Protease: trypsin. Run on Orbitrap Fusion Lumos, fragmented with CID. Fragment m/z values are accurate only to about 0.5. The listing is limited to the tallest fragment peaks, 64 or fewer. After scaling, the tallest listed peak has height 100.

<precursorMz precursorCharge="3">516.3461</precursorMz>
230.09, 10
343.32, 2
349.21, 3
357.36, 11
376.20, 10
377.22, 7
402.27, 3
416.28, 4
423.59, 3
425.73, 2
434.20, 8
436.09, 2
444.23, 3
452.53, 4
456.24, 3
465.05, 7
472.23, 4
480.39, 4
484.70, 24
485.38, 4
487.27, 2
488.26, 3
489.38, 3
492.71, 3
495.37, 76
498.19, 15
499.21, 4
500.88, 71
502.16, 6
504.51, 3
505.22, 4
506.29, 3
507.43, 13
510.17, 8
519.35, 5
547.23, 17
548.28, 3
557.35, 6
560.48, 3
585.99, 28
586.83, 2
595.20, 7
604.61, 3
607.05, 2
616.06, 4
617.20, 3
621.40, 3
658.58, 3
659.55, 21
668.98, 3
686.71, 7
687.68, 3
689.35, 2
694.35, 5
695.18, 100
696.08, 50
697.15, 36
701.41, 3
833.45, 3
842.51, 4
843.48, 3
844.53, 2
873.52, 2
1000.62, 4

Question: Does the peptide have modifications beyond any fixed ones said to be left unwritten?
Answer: Reportable modification: yes; a TMT 6/10/11-plex tag on the N-terminus, a TMT 6/10/11-plex tag on K7 and a TMT 6/10/11-plex tag on K8.

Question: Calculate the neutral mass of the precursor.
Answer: 1546.016 Da. Working: subtract the proton mass 1.00728 from the m/z, then multiply by 3.

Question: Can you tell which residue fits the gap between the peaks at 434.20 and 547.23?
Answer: The spacing of 113.03 matches leucine or isoleucine (L/I), whose residue mass is 113.08.

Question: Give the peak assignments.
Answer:
ion	m/z
y(1) +K(+229.16)	376.20
y(5)	1000.62
y(5)(2+)	500.88
y(6)(2+) +I	557.35
y(7)(2+) +G	585.99
b(2) +(+229.16)-FG	434.20
b(3) +I	547.23
b(5) +PG	701.41
a(1)	349.21
a(3)	519.35
b(3)+i	548.28

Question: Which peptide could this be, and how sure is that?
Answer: (+229.16)-FGIPGLK(+229.16)K(+229.16)
Certainty: secure, 99%

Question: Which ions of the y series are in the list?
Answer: y1, y5, y6 and y7.

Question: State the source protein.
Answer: 4-hydroxy-2-oxoglutarate aldolase, mitochondrial (Hoga1, A6JHA2), residues 277 to 284.

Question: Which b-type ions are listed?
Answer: b2, b3 and b5.